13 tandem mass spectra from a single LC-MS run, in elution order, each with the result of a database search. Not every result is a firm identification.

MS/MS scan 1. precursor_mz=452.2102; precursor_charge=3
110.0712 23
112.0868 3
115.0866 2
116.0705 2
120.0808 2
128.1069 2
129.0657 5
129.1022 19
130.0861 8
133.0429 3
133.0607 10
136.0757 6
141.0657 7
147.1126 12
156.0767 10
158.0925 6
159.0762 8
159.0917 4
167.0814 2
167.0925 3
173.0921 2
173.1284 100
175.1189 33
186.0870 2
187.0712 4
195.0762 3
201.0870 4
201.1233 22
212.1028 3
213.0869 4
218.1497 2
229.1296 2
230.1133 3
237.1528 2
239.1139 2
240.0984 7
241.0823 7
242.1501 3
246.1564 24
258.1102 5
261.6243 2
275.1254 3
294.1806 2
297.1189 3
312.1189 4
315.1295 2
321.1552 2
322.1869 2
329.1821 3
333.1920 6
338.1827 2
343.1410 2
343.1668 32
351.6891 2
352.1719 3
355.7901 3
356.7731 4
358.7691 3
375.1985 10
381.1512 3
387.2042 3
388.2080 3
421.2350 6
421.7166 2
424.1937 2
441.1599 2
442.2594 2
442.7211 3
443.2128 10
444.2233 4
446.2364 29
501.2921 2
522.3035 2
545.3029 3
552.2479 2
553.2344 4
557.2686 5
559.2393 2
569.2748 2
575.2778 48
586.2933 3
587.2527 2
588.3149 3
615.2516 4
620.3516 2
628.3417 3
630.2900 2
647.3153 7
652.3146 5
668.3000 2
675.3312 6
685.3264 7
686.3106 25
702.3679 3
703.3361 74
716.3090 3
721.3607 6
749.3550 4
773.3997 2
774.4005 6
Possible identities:
#1 HHIISNASC[Carbamidomethyl]TTN	0.20
#2 HHILSNASC[Carbamidomethyl]TTN	0.20
#3 none of these	0.60
Leucine and isoleucine cannot be told apart here.
Precursor neutral mass: 1353.609 Da
Peaks accounted for for the leading candidate: immonium H 110.0712, y1 133.0607, b5 588.3149, b3 388.2080, b7++ 387.2042, immonium C(cam) 133.0429, b2 275.1254, b6 702.3679, b10-H2O++ 552.2479, b6++ 351.6891, b8-H2O++ 421.7166, b7 773.3997, b4 501.2921

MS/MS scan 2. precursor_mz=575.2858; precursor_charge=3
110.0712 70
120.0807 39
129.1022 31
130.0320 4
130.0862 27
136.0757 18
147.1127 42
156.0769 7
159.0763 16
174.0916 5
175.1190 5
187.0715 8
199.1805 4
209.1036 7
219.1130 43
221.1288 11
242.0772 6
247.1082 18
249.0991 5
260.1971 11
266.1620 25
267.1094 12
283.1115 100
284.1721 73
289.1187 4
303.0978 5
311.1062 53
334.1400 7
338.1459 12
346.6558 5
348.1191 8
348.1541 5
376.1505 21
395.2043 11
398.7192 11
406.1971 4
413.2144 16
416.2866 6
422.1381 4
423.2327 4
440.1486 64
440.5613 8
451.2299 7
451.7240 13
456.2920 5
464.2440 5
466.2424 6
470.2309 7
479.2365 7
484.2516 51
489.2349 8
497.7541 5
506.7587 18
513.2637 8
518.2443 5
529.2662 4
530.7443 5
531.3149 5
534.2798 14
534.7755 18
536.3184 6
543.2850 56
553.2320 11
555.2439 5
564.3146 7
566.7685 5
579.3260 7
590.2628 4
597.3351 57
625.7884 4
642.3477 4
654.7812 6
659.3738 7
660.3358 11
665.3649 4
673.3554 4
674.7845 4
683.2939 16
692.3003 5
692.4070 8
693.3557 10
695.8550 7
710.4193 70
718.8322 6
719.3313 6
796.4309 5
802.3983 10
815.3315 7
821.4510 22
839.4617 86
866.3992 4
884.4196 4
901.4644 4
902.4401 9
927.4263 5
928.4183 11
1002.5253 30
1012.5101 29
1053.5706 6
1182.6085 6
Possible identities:
#1 N[Deamidated]AFAHESGIHQDGVLK	0.98
Bond coverage: 13 of 15
Precursor neutral mass: 1722.836 Da
Peaks accounted for: immonium H 110.0712, y1 147.1127, immonium F 120.0807, y1-H2O 129.1022, y1-NH3 130.0862, y5++ 266.1620, a2 159.0763, b13++ 683.2939, AHE internal 338.1459, y7++ 398.7192, b9 928.4183, SGIH internal 395.2043, y2 260.1971, y12++ 660.3358, y14+++ 513.2637, b2 187.0715, b8 815.3315, y13++ 695.8550, y6 659.3738, b3 334.1400, y10 1053.5706, y11 1182.6085, b12++ 654.7812, y4 416.2866, y13+++ 464.2440, y7 796.4309, y5 531.3149, y6-NH3 642.3477, b13-NH3++ 674.7845

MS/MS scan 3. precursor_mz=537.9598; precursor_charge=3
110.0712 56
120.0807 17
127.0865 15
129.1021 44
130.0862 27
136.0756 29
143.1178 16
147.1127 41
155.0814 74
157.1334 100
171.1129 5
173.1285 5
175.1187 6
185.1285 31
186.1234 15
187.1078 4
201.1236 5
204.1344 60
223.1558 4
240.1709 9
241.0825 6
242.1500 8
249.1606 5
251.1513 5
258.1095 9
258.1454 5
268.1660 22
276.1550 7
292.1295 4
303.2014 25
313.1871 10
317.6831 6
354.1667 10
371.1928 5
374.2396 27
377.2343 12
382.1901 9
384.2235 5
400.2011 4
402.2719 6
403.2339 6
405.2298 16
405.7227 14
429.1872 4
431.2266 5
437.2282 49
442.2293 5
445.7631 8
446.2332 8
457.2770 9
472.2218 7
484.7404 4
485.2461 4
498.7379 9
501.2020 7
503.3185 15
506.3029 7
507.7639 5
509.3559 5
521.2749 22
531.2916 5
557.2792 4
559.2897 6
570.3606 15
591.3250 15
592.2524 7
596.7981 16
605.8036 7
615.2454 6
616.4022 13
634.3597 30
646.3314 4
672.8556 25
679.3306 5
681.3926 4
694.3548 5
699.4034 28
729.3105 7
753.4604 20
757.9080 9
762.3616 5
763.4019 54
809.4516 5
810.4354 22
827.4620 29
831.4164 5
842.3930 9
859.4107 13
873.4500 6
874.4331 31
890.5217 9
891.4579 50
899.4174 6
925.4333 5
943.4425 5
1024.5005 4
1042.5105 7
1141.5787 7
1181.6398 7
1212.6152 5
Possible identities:
#1 PGIYGAYHHITVVGK	0.99
Bond coverage: 13 of 14
Precursor neutral mass: 1610.858 Da
Peaks accounted for: b2 155.0814, y2 204.1344, immonium H 110.0712, y1-H2O 129.1021, y1 147.1127, immonium Y 136.0756, y1-NH3 130.0862, y12++ 672.8556, y3 303.2014, b3 268.1660, y7 753.4604, b11-H2O++ 596.7981, y11++ 591.3250, y5 503.3185, a2 127.0865, y2-H2O 186.1234, b8 859.4107, y6 616.4022, y7++ 377.2343, b9++ 498.7379, y8 890.5217, y14++ 757.9080, a3 240.1709, y8++ 445.7631, y11 1181.6398, b11++ 605.8036, a4 403.2339, b6 559.2897, y4 402.2719, a8 831.4164, a6 531.2916, b4 431.2266, b12-H2O++ 646.3314, YGA internal 292.1295, GAYH internal 429.1872, y2-NH3 187.1078

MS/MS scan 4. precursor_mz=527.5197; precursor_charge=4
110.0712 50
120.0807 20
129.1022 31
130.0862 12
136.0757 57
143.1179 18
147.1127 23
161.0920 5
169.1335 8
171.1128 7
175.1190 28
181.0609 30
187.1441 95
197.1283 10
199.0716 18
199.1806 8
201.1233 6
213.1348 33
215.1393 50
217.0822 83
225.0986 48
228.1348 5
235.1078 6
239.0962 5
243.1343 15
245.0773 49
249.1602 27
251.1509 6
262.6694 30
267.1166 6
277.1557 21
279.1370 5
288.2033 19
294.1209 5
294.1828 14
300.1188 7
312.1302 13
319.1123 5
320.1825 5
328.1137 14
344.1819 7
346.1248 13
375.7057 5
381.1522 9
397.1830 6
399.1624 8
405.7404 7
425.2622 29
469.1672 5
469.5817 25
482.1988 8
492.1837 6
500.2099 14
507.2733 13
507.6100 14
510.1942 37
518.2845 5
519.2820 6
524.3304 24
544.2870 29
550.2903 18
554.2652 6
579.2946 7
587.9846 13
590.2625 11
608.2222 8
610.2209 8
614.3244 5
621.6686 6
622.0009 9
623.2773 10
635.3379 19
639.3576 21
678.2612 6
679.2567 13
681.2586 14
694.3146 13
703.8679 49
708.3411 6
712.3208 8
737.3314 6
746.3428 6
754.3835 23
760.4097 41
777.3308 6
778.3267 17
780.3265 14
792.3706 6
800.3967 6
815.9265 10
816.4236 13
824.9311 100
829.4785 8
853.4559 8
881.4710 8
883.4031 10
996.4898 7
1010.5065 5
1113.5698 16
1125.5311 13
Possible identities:
#1 DETIELHRPYVDDVHIR	0.99
Bond coverage: 14 of 16
Precursor neutral mass: 2106.050 Da
Peaks accounted for: y13++ 824.9311, TI-CO internal 187.1441, a2 217.0822, immonium Y 136.0757, immonium H 110.0712, TI internal 215.1393, b2 245.0773, y11++ 703.8679, y12++ 760.4097, y3++ 213.1348, y4++ 262.6694, y3 425.2622, y1 175.1190, y11+++ 469.5817, y4 524.3304, y6 754.3835, y5 639.3576, y2 288.2033, y10++ 635.3379, y13+++ 550.2903, y9 1113.5698, IE internal 243.1343, y12+++ isotope 507.6100, b3-H2O 328.1137, b3 346.1248, y14+++ 587.9846, y12+++ 507.2733, y13-NH3++ 816.4236, y13-H2O++ 815.9265, TI-H2O internal 197.1283, y15+++ isotope 622.0009, y14++ 881.4710, y7 853.4559, ETI internal 344.1819, LH internal 251.1509, y15+++ 621.6686, b13++ 792.3706, y5++ 320.1825

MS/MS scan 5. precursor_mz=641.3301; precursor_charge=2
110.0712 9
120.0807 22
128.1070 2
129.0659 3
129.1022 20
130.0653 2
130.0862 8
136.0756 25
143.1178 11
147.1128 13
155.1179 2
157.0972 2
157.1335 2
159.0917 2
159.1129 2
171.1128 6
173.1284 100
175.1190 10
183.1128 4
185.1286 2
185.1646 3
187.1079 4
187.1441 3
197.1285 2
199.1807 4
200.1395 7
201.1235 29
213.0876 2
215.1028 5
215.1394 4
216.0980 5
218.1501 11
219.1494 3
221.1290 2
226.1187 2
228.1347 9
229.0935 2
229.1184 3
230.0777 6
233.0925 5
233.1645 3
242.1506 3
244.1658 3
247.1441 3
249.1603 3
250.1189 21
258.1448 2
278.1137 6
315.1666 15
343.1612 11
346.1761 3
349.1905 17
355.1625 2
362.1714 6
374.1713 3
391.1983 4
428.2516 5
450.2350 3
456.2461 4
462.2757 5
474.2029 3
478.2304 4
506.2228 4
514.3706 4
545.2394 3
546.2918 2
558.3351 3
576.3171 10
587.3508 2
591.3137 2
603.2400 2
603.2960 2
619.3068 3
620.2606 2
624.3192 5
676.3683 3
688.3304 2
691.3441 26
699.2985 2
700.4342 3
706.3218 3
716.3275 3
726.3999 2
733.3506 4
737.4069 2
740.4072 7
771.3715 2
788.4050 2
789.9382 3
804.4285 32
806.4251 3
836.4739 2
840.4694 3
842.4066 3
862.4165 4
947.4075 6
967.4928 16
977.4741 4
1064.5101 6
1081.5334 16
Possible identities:
#1 SLNYLN[Deamidated]NIMAK	0.95
Bond coverage: 9 of 10
Precursor neutral mass: 1280.646 Da
Peaks accounted for: a2 173.1284, y7 804.4285, b2 201.1235, y6 691.3441, immonium Y 136.0756, NY-CO internal 250.1189, y1-H2O 129.1022, y3 349.1905, y8 967.4928, y9 1081.5334, b3 315.1666, y1 147.1128, y2 218.1501, LN[Deamidated]N internal 343.1612, y5 576.3171, LN internal 228.1347, y1-NH3 130.0862, y2-H2O 200.1395, NY internal 278.1137, b9 1064.5101, N[Deamidated]N internal 230.0777, y4 462.2757, NYLN[Deamidated] internal 506.2228, LNY internal 391.1983, b2-H2O 183.1128, b4 478.2304, LN[Deamidated]NI internal 456.2461, N[Deamidated]NIM internal 474.2029, y6++ 346.1761, a4 450.2350, LN[Deamidated] internal 229.1184, b6-H2O 688.3304, b5 591.3137

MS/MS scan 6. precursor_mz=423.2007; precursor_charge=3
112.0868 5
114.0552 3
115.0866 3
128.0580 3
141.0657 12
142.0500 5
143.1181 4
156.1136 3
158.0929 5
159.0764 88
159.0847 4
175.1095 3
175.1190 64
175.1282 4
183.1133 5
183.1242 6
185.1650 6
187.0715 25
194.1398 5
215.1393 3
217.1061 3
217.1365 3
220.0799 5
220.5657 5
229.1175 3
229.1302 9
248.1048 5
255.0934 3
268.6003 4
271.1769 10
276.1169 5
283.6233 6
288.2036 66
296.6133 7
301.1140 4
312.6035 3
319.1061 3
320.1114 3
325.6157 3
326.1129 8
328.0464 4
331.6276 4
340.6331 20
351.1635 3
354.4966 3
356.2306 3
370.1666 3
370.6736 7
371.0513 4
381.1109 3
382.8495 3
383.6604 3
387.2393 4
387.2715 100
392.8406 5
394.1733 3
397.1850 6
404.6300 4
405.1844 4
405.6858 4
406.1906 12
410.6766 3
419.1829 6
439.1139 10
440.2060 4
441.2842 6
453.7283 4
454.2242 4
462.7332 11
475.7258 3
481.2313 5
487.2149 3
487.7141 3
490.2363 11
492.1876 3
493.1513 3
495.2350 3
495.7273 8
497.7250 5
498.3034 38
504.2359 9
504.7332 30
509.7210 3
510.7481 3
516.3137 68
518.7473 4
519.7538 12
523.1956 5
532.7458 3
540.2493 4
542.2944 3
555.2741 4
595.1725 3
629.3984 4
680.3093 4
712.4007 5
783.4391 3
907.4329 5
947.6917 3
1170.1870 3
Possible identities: unknown
Precursor neutral mass: 1266.580 Da

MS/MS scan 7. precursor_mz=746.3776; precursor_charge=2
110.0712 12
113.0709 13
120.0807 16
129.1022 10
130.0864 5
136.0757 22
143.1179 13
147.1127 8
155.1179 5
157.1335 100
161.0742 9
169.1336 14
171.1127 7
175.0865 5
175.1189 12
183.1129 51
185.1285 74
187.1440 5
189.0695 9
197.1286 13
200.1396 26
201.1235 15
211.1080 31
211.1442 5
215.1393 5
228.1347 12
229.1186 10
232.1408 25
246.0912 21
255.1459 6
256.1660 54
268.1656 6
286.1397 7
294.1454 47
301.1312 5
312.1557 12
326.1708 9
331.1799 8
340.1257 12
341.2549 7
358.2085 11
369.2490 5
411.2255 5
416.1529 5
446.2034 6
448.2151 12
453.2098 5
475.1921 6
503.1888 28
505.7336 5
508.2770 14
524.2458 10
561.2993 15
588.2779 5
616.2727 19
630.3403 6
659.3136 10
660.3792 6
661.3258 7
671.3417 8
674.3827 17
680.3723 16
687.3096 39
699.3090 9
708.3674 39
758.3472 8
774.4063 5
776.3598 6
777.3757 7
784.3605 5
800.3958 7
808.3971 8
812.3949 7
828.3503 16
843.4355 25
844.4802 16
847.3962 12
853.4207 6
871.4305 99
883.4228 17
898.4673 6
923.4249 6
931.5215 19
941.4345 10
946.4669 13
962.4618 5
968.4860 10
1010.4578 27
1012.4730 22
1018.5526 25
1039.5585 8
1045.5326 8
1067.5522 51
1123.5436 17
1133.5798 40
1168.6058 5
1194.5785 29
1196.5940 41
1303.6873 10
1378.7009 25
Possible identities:
#1 GMGLDSSVALLTDGR	0.90
Bond coverage: 10 of 14
Precursor neutral mass: 1490.741 Da
Peaks accounted for: y11 1133.5798, y10 1018.5526, y2 232.1408, b3 246.0912, y9 931.5215, y6 674.3827, y5 561.2993, y4 448.2151, y1 175.1189, y13 1303.6873, b2 189.0695, a2 161.0742

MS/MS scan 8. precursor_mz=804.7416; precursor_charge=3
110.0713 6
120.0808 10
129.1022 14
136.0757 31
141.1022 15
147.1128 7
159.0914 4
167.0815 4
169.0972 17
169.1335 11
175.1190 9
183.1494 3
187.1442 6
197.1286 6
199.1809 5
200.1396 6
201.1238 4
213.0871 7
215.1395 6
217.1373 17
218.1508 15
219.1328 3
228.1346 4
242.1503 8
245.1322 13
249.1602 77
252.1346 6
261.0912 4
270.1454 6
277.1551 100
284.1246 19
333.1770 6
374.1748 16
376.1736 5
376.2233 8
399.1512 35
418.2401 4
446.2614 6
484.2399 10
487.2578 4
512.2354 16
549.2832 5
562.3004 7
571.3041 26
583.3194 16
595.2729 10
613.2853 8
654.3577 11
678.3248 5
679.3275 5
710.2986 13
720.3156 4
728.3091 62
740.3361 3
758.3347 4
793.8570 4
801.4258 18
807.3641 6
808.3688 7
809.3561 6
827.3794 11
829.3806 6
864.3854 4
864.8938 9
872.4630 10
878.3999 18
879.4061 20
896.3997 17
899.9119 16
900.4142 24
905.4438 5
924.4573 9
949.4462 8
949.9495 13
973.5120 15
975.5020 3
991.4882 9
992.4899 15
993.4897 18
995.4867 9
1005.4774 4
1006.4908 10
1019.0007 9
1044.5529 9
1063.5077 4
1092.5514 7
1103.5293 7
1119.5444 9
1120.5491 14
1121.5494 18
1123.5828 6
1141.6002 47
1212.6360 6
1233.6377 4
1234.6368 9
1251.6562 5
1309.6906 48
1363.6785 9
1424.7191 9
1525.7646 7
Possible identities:
#1 IYVPADDLTDPAPATAFAHLDAK	0.99
Bond coverage: 17 of 22
Precursor neutral mass: 2411.203 Da
Peaks accounted for: b2 277.1551, a2 249.1602, y13 1309.6906, y11 1141.6002, PADD internal 399.1512, immonium Y 136.0757, y11++ 571.3041, PAD internal 284.1246, y7 801.4258, PA internal 169.0972, PADDL internal 512.2354, y5 583.3194, y9 973.5120, PA-CO internal 141.1022, y2 218.1508, y1-H2O 129.1022, y6 654.3577, VP-CO internal 169.1335, y8 872.4630, immonium F 120.0808, y20++ 1019.0007, y14 1424.7191, y10 1044.5529, b3 376.2233, PADDLT internal 613.2853, y1 147.1128, y15 1525.7646, y11-H2O++ 562.3004, b10 1103.5293, DP internal 213.0871, y12 1212.6360, y11-H2O 1123.5828, VP internal 197.1286, immonium H 110.0713, PAT internal 270.1454, PAT-H2O internal 252.1346, y2-H2O 200.1396, y3 333.1770, y4 446.2614, LT-CO internal 187.1442, LT internal 215.1395, y2-NH3 201.1238, y9++ 487.2578

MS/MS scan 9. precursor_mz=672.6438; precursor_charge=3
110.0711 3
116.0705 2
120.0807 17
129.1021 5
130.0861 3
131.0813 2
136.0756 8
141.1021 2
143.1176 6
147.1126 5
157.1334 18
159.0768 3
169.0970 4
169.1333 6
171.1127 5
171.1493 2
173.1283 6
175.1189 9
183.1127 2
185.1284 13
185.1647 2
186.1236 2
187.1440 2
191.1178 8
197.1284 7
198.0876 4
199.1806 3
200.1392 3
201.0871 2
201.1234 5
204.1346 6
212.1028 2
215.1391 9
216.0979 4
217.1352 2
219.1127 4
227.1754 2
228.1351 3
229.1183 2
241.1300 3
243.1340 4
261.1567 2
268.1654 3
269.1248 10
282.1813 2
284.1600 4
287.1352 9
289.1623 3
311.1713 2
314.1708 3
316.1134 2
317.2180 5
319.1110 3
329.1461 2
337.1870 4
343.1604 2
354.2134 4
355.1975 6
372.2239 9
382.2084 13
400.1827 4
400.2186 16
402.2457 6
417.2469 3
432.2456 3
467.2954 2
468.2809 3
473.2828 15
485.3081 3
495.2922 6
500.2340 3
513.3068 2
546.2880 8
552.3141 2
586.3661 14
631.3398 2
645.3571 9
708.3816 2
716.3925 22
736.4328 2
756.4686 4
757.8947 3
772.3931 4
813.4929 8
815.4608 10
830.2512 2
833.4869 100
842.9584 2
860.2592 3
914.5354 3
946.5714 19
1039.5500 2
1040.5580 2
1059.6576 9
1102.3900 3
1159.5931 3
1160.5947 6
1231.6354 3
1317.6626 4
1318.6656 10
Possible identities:
#1 AFLESSGDLEVVAVNDLGK, carrying an iron(III) ion in place of three protons (+52.911 Da) at an undetermined site	0.90
Precursor neutral mass: 2014.910 Da
Peaks accounted for: y7 716.3925, immonium F 120.0807, y8 815.4608, y6 645.3571, y5 546.2880, a2 191.1178, y2 204.1346, y1-H2O 129.1021, y3 317.2180, y1 147.1126, b2 219.1127, b10 1102.3900, y4 432.2456, y9 914.5354, b8 860.2592, y1-NH3 130.0861, y2-H2O 186.1236

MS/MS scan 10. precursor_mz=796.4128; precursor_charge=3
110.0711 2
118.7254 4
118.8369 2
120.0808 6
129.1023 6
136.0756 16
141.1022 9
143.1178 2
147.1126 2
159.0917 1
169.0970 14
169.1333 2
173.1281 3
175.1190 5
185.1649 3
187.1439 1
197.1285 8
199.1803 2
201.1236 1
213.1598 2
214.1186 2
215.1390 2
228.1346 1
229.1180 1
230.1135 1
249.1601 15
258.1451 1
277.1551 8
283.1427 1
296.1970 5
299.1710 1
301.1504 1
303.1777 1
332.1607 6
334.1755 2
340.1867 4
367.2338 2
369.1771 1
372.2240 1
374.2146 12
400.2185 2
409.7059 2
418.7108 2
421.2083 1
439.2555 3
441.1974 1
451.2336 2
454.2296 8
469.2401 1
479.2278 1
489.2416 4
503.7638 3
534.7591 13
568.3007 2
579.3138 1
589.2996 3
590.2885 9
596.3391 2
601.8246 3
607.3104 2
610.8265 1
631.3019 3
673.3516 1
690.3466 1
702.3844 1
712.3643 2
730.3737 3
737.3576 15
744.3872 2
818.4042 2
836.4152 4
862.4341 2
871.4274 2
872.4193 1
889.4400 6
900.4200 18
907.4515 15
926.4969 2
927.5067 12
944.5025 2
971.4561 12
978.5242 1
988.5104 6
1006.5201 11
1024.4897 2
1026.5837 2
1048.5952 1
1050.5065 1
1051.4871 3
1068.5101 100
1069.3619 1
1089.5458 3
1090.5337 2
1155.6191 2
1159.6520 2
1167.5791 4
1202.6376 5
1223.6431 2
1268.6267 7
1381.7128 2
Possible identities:
#1 YLGSSVTQAVITVPAYFTDAQR	0.99
Bond coverage: 18 of 21
Precursor neutral mass: 2386.217 Da
Peaks accounted for: y9 1068.5101, y7 900.4200, immonium Y 136.0756, a2 249.1601, y6 737.3576, b9 907.4515, PA internal 169.0970, y9++ 534.7591, y8 971.4561, y3 374.2146, b10 1006.5201, PA-CO internal 141.1022, y5 590.2885, VP internal 197.1285, b2 277.1551, y11 1268.6267, b9-H2O 889.4400, immonium F 120.0808, PAY internal 332.1607, b10-H2O 988.5104, y1 175.1190, b12-H2O 1202.6376, b8 836.4152, y10 1167.5791, y4 489.2416, y9-NH3 1051.4871, b6-H2O 589.2996, VT-CO internal 173.1281, VI-CO internal 185.1649, b6 607.3104, VTQA internal 400.2185, b8-H2O 818.4042, y12 1381.7128, VI internal 213.1598, IT internal 215.1390, VP-CO internal 169.1333, b3 334.1755, TQ internal 230.1135, PAYF internal 479.2278, VT internal 201.1236, TQA internal 301.1504, a10 978.5242, y9-H2O 1050.5065, QAV internal 299.1710, b7-H2O 690.3466, IT-CO internal 187.1439, LGS internal 258.1451, TQA-H2O internal 283.1427, y2 303.1777, a6 579.3138, b4 421.2083

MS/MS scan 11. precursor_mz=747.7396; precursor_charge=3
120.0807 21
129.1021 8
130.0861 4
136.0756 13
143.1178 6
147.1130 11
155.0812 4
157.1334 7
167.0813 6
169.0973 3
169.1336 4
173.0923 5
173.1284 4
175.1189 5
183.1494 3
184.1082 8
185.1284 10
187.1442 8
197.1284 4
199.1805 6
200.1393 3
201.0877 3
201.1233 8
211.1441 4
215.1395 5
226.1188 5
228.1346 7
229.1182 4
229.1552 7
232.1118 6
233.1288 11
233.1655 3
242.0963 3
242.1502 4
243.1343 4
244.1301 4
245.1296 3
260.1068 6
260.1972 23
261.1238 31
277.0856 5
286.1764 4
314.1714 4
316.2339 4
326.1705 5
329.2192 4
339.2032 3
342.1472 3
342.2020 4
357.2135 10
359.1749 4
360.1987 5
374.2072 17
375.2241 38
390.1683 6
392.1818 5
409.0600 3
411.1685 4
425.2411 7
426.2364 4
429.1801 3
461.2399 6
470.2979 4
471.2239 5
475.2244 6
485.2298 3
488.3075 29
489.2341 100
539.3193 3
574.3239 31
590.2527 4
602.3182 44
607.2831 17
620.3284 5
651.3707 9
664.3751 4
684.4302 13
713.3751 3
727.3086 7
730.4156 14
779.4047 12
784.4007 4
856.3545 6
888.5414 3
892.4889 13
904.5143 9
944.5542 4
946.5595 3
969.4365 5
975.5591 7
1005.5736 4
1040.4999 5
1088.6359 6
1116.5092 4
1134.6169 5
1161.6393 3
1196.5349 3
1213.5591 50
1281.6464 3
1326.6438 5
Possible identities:
#1 GAGIEEALQNGILAGYPVLDIK	0.90
Bond coverage: 9 of 21
Precursor neutral mass: 2240.197 Da
Peaks accounted for: y3 375.2241, y4 488.3075, y2 260.1972, y6 684.4302, immonium Y 136.0756, y1 147.1130, y3-H2O 357.2135, y8 904.5143, y1-H2O 129.1021, y9 975.5591, y10 1088.6359, b11 1040.4999, y4-H2O 470.2979, y1-NH3 130.0861

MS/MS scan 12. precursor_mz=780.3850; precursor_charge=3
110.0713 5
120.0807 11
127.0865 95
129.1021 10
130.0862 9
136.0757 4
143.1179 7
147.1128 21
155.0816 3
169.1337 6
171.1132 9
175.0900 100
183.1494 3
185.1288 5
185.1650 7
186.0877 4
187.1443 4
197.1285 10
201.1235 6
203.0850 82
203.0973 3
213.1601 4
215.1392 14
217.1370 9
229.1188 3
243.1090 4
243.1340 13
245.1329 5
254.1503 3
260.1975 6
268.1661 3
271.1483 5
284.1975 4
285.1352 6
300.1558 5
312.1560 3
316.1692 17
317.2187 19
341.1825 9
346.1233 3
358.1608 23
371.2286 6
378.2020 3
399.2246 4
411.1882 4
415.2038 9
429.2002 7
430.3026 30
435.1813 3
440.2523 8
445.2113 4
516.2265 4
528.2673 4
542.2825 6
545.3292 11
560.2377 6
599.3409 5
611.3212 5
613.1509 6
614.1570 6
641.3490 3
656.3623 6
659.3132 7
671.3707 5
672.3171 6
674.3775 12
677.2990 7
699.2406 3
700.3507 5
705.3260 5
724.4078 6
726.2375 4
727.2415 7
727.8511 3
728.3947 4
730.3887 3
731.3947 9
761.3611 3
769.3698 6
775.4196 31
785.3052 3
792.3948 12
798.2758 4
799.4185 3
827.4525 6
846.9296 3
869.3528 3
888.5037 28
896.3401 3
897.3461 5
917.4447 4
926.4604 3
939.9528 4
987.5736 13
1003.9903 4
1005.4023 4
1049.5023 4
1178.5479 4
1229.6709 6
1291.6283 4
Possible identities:
#1 AMLEDIAVLTGGQVITEDLGLK with an iron(III) ion in place of three protons (+52.911 Da) (unlocalised)	0.90
Precursor neutral mass: 2338.133 Da
Peaks accounted for: a2 175.0900, b2 203.0850, y7 775.4196, y4 430.3026, y8 888.5037, EDL internal 358.1608, y1 147.1128, y3 317.2187, b3 316.1692, LT internal 215.1392, LE internal 243.1340, y9 987.5736, y6 674.3775, y5 545.3292, y1-H2O 129.1021, LT-H2O internal 197.1285, ML-CO internal 217.1370, y1-NH3 130.0862, AV internal 171.1132, AV-CO internal 143.1179, VL-CO internal 185.1650, VLTG internal 371.2286, y12 1229.6709, y6-H2O 656.3623, DL-CO internal 201.1235, y2 260.1975, b5 613.1509, ML internal 245.1329, IA internal 185.1288, GQ internal 186.0877, LT-CO internal 187.1443, b6 726.2375, VL internal 213.1601, IAV internal 284.1975, DLGL internal 399.2246, GGQ internal 243.1090, b4 445.2113, TED internal 346.1233, b8 896.3401, DL internal 229.1188

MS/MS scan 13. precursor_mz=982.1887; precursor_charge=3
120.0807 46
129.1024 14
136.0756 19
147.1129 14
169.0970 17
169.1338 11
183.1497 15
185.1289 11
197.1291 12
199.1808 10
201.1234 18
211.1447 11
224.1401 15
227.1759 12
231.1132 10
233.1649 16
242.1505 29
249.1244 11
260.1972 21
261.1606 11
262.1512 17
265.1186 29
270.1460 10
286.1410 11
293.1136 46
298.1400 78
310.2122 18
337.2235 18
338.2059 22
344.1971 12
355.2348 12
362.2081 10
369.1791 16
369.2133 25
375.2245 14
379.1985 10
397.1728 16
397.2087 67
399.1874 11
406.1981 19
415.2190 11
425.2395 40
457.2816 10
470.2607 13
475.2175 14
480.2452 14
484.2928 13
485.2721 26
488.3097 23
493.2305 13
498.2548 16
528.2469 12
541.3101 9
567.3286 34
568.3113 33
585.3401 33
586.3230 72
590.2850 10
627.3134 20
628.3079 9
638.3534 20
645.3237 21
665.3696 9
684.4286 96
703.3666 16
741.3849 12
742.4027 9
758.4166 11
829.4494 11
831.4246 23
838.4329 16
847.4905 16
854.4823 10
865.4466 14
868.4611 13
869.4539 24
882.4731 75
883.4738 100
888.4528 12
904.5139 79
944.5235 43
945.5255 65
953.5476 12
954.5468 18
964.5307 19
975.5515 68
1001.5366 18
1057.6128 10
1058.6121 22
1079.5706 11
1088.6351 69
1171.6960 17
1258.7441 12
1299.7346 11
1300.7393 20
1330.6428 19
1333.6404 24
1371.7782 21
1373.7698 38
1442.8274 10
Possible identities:
#1 EYISPIGAGIEEALQN[Deamidated]GILAGYPVLDIK	0.90
Bond coverage: 20 of 27
Precursor neutral mass: 2943.544 Da
Peaks accounted for: y6 684.4286, y8 904.5139, y10 1088.6351, y9 975.5515, b2 293.1136, PVLD internal 425.2395, y13 1373.7698, IGA internal 242.1505, a2 265.1186, b8 831.4246, y4 488.3097, y2 260.1972, immonium Y 136.0756, b13 1330.6428, b3 406.1981, b10 1001.5366, PVL internal 310.2122, y7 847.4905, b6 703.3666, y1 147.1129, y3 375.2245, y1-H2O 129.1024, b4-H2O 475.2175, b4 493.2305, GILA internal 355.2348, b9 888.4528, y12 1258.7441, N[Deamidated]GI internal 286.1410, b5 590.2850

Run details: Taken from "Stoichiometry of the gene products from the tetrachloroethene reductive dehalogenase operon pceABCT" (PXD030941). Species sampled: Dehalobacter restrictus. The protease here was trypsin. Run on Orbitrap Exploris 480, fragmented with HCD.